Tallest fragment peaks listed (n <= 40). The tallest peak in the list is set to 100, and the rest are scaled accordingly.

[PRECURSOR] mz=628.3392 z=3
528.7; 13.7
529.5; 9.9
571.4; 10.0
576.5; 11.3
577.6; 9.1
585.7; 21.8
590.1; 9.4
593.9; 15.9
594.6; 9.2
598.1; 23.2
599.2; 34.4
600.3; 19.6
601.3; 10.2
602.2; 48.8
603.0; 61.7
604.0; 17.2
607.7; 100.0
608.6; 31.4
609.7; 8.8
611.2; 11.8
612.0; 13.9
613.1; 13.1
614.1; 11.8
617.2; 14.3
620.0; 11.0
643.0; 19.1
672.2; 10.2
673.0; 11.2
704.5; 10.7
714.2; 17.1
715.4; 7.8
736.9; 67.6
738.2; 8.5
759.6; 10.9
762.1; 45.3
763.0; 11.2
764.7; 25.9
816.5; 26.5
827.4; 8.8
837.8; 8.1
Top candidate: GH(cam)YTIGKEIIDPVLDR (20%); else (cam)-GHYTIGKEIIDPVLDR (20%)
The peaks do not settle the modification site.
Labelled peaks (top candidate):
- 599.2: y5 or y10++
- 643.0: b11++
- 714.2: y6
- 715.4: y6 isotope
- 816.5: y14++
- 827.4: y7

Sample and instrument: Proteolysis was carried out with trypsin. Fragmentation method: CID. Fragments were measured at unit resolution, so match them within 0.5 m/z.